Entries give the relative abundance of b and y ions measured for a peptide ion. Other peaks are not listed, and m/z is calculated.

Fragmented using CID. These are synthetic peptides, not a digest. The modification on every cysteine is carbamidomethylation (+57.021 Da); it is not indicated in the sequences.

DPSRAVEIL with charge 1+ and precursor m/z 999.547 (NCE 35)
300.119|1% <b(3)>
456.220|1% <b(4)>
527.257|1% <b(5)>
544.334|1% <y(5)>
626.326|1% <b(6)>
700.435|1% <y(6)>
755.368|2% <b(7)>
787.467|4% <y(7)>
868.452|2% <b(8)>
884.520|100% <y(8)>

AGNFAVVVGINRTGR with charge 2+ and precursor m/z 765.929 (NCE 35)
232.140|6% <y(2)>
243.109|22% <b(3)>
333.188|51% <y(3)>
387.222|12% <y(7)^2>
390.177|36% <b(4)>
436.757|19% <y(8)^2>
461.214|58% <b(5)>
486.291|39% <y(9)^2>
489.289|28% <y(4)>
535.825|37% <y(10)^2>
560.283|56% <b(6)>
571.344|90% <y(11)^2>
603.332|27% <y(5)>
644.878|71% <y(12)^2>
659.351|42% <b(7)>
678.873|6% <b(14)^2>
701.899|37% <y(13)^2>
716.416|76% <y(6)>
730.410|31% <y(14)^2>
773.438|47% <y(7)>
815.441|72% <b(9)>
872.506|98% <y(8)>
928.525|11% <b(10)>
971.574|100% <y(9)>
1042.568|3% <b(11)>
1070.643|52% <y(10)>
1141.680|19% <y(11)>
1198.669|41% <b(12)>
1288.748|3% <y(12)>
1299.717|13% <b(13)>
1356.738|64% <b(14)>

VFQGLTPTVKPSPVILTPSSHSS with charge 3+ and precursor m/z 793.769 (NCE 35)
247.144|1% <b(2)>
301.132|1% <y(6)^2>
330.141|1% <y(3)>
351.656|1% <y(7)^2>
375.203|4% <b(3)>
408.198|1% <y(8)^2>
417.173|1% <y(4)>
432.224|2% <b(4)>
504.205|1% <y(5)>
514.275|1% <y(10)^2>
536.313|1% <b(10)^2>
545.308|10% <b(5)>
562.801|6% <y(11)^2>
601.258|33% <y(6)>
606.317|1% <y(12)^2>
628.356|9% <b(12)^2>
646.356|15% <b(6)>
654.843|6% <y(13)^2>
676.882|2% <b(13)^2>
702.305|23% <y(7)>
718.891|7% <y(14)^2>
726.417|7% <b(14)^2>
743.409|1% <b(7)>
782.958|8% <b(15)^2>
815.389|11% <y(8)>
818.949|2% <y(16)^2>
844.456|1% <b(8)>
867.475|100% <y(17)^2>
890.024|18% <b(17)^2>
917.999|71% <y(18)^2>
928.473|8% <y(9)>
938.551|1% <b(18)^2>
943.525|6% <b(9)>
974.541|10% <y(19)^2>
1003.052|51% <y(20)^2>
1027.542|1% <y(10)>
1071.620|2% <b(10)>
1124.595|3% <y(11)>
1137.628|1% <b(22)^2>
1140.615|1% <y(22)^2>
1168.672|1% <b(11)>
1211.627|1% <y(12)>
1255.704|3% <b(12)>
1308.679|2% <y(13)>
1352.757|1% <b(13)>
1436.774|1% <y(14)>
1451.826|1% <b(14)>
1564.910|1% <b(15)>
1636.891|1% <y(16)>
1677.994|1% <b(16)>
1779.042|1% <b(17)>

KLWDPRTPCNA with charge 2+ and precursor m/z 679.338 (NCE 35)
242.186|3% <b(2)>
364.129|1% <y(3)>
398.727|2% <b(6)^2>
408.195|1% <y(7)^2>
428.266|4% <b(3)>
449.251|2% <b(7)^2>
461.181|5% <y(4)>
497.777|4% <b(8)^2>
543.293|58% <b(4)>
562.229|6% <y(5)>
615.290|10% <y(10)^2>
634.814|81% <b(10)^2>
640.345|14% <b(5)>
718.330|1% <y(6)>
796.446|2% <b(6)>
815.383|100% <y(7)>
897.494|4% <b(7)>
930.410|3% <y(8)>
994.547|1% <b(8)>
1116.489|11% <y(9)>
1229.573|9% <y(10)>

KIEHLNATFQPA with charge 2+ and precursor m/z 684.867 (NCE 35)
187.108|1% <y(2)>
242.186|1% <b(2)>
315.166|3% <y(3)>
368.211|1% <b(6)^2>
371.229|2% <b(3)>
403.730|1% <b(7)^2>
454.253|1% <b(8)^2>
462.235|1% <y(4)>
508.288|4% <b(4)>
527.788|5% <b(9)^2>
563.282|3% <y(5)>
564.278|1% <y(10)^2>
591.817|54% <b(10)^2>
620.820|1% <y(11)^2>
621.372|10% <b(5)>
634.320|2% <y(6)>
640.343|10% <b(11)^2>
735.415|5% <b(6)>
748.362|4% <y(7)>
806.452|11% <b(7)>
861.446|2% <y(8)>
907.500|9% <b(8)>
998.505|4% <y(9)>
1054.568|19% <b(9)>
1127.548|2% <y(10)>
1182.627|100% <b(10)>
1240.632|1% <y(11)>
1279.679|1% <b(11)>

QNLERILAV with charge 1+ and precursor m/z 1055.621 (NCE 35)
302.207|1% <y(3)>
356.193|2% <b(3)>
485.235|3% <b(4)>
571.393|78% <y(5)>
641.337|25% <b(5)>
700.435|4% <y(6)>
754.421|7% <b(6)>
813.519|11% <y(7)>
867.505|17% <b(7)>
927.562|8% <y(8)>
938.542|100% <b(8)>

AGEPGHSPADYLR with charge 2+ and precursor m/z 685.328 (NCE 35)
258.108|1% <b(3)>
275.124|1% <b(6)^2>
288.203|1% <y(2)>
318.640|1% <b(7)^2>
355.161|1% <b(4)>
367.167|1% <b(8)^2>
411.211|1% <y(7)^2>
412.183|1% <b(5)>
451.266|20% <y(3)>
460.199|1% <b(10)^2>
479.741|13% <y(8)^2>
508.251|2% <y(9)^2>
541.731|1% <b(11)^2>
549.242|11% <b(6)>
556.778|100% <y(10)^2>
566.293|1% <y(4)>
621.299|2% <y(11)^2>
636.274|11% <b(7)>
637.330|3% <y(5)>
649.810|3% <y(12)^2>
733.326|1% <b(8)>
734.383|28% <y(6)>
804.363|1% <b(9)>
821.415|27% <y(7)>
919.390|12% <b(10)>
958.474|5% <y(8)>
1015.496|3% <y(9)>
1082.454|1% <b(11)>
1112.548|4% <y(10)>
1195.538|2% <b(12)>
1241.591|1% <y(11)>
1298.612|1% <y(12)>

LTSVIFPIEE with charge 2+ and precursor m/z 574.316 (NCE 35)
215.139|2% <b(2)>
277.103|7% <y(2)>
302.171|1% <b(3)>
390.187|7% <y(3)>
401.239|5% <b(4)>
487.240|88% <y(4)>
514.324|69% <b(5)>
634.308|100% <y(5)>
661.392|66% <b(6)>
747.392|15% <y(6)>
758.445|4% <b(7)>
846.461|1% <y(7)>
871.529|9% <b(8)>
933.493|1% <y(8)>
1000.571|8% <b(9)>
1034.540|2% <y(9)>

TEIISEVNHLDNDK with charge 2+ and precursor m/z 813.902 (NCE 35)
231.098|5% <b(2)>
262.140|2% <y(2)>
344.182|24% <b(3)>
376.183|13% <y(3)>
428.201|1% <y(7)^2>
457.266|7% <b(4)>
477.736|1% <y(8)^2>
491.210|19% <y(4)>
512.259|1% <b(9)^2>
542.257|8% <y(9)^2>
544.298|2% <b(5)>
585.773|13% <y(10)^2>
604.294|18% <y(5)>
626.314|1% <b(11)^2>
642.315|30% <y(11)^2>
673.340|4% <b(6)>
698.857|51% <y(12)^2>
741.353|22% <y(6)>
763.378|3% <y(13)^2>
772.409|5% <b(7)>
855.396|42% <y(7)>
886.452|2% <b(8)>
954.464|36% <y(8)>
1023.511|16% <b(9)>
1083.506|25% <y(9)>
1136.595|23% <b(10)>
1170.539|100% <y(10)>
1251.622|26% <b(11)>
1283.623|32% <y(11)>
1365.664|7% <b(12)>
1396.707|8% <y(12)>
1480.691|14% <b(13)>
1525.749|1% <y(13)>

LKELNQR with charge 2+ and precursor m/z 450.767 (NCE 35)
175.119|8% <y(1)>
242.186|16% <b(2)>
299.682|1% <b(5)^2>
303.178|2% <y(2)>
330.177|1% <y(5)^2>
371.229|11% <b(3)>
394.225|25% <y(6)^2>
417.220|11% <y(3)>
484.313|3% <b(4)>
530.305|19% <y(4)>
598.356|2% <b(5)>
659.347|100% <y(5)>
726.414|5% <b(6)>
787.442|1% <y(6)>

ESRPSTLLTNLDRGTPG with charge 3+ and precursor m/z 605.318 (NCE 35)
173.092|2% <y(2)>
187.095|1% <b(3)^2>
217.082|1% <b(2)>
244.135|1% <y(5)^2>
274.140|1% <y(3)>
279.138|1% <b(5)^2>
331.161|1% <y(4)>
358.190|1% <y(7)^2>
373.183|1% <b(3)>
386.203|1% <b(7)^2>
415.212|1% <y(8)^2>
442.745|1% <b(8)^2>
465.736|1% <y(9)^2>
470.236|1% <b(4)>
487.262|1% <y(5)>
493.269|2% <b(9)^2>
522.278|1% <y(10)^2>
550.291|1% <b(10)^2>
557.268|1% <b(5)>
578.820|1% <y(11)^2>
602.289|1% <y(6)>
606.833|1% <b(11)^2>
629.344|1% <y(12)^2>
658.315|1% <b(6)>
664.346|1% <b(12)^2>
672.859|1% <y(13)^2>
715.373|1% <y(7)>
721.386|1% <y(14)^2>
742.397|2% <b(13)^2>
770.908|2% <b(14)^2>
771.400|2% <b(7)>
799.436|1% <y(15)^2>
821.431|100% <b(15)^2>
829.416|1% <y(8)>
884.484|1% <b(8)>
930.464|1% <y(9)>
985.531|1% <b(9)>
1043.548|1% <y(10)>
1099.574|1% <b(10)>
1156.632|1% <y(11)>
1327.685|1% <b(12)>

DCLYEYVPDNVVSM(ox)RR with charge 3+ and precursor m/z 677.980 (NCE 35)
239.631|1% <y(3)^2>
276.065|9% <b(2)>
331.220|1% <y(2)>
382.216|1% <y(6)^2>
389.149|13% <b(3)>
439.237|4% <y(7)^2>
496.751|1% <y(8)^2>
545.277|16% <y(9)^2>
552.212|7% <b(4)>
565.287|1% <y(4)>
594.811|16% <y(10)^2>
664.356|1% <y(5)>
681.255|1% <b(5)>
740.864|64% <y(12)^2>
763.424|1% <y(6)>
822.396|100% <y(13)^2>
844.318|4% <b(6)>
877.467|1% <y(7)>
878.938|59% <y(14)^2>
929.411|1% <b(15)^2>
943.387|4% <b(7)>
958.953|1% <y(15)^2>
992.494|1% <y(8)>
1040.439|1% <b(8)>
1089.547|1% <y(9)>
1155.466|1% <b(9)>
1188.615|1% <y(10)>

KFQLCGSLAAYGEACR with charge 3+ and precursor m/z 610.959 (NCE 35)
175.119|1% <y(1)>
259.160|1% <b(4)^2>
268.118|1% <y(4)^2>
276.171|2% <b(2)>
296.629|1% <y(5)^2>
335.150|9% <y(2)>
339.176|2% <b(5)^2>
378.161|13% <y(6)^2>
404.229|1% <b(3)>
406.187|13% <y(3)>
411.202|1% <b(7)^2>
413.679|7% <y(7)^2>
449.198|2% <y(8)^2>
467.744|4% <b(8)^2>
503.263|19% <b(9)^2>
505.740|3% <y(9)^2>
517.313|16% <b(4)>
535.229|24% <y(4)>
538.781|28% <b(10)^2>
549.256|5% <y(10)^2>
577.767|7% <y(11)^2>
592.251|100% <y(5)>
620.313|16% <b(11)^2>
648.824|23% <b(12)^2>
657.782|2% <y(12)^2>
677.344|5% <b(5)>
713.345|20% <b(13)^2>
714.324|4% <y(13)^2>
734.365|3% <b(6)>
748.864|23% <b(14)^2>
755.314|33% <y(6)>
821.397|3% <b(7)>
826.351|16% <y(7)>
828.879|15% <b(15)^2>
851.887|7% <y(15)^2>
897.388|4% <y(8)>
934.482|4% <b(8)>
1005.519|3% <b(9)>
1010.472|4% <y(9)>
1076.556|8% <b(10)>
1154.526|1% <y(11)>
1239.619|1% <b(11)>
1296.641|1% <b(12)>
1314.557|1% <y(12)>

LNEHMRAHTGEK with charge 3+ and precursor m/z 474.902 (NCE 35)
147.113|10% <y(1)>
228.134|15% <b(2)>
276.155|5% <y(2)>
286.145|6% <y(5)^2>
313.142|3% <b(5)^2>
333.177|4% <y(3)>
357.177|11% <b(3)>
391.192|10% <b(6)^2>
426.711|41% <b(7)^2>
434.225|21% <y(4)>
494.236|15% <b(4)>
495.240|15% <b(8)^2>
533.764|60% <y(9)^2>
545.764|23% <b(9)^2>
571.283|17% <y(5)>
598.285|86% <y(10)^2>
625.276|37% <b(5)>
638.796|54% <b(11)^2>
655.307|100% <y(11)^2>
781.377|1% <b(6)>
798.422|1% <y(7)>
852.414|2% <b(7)>
929.462|2% <y(8)>
989.473|1% <b(8)>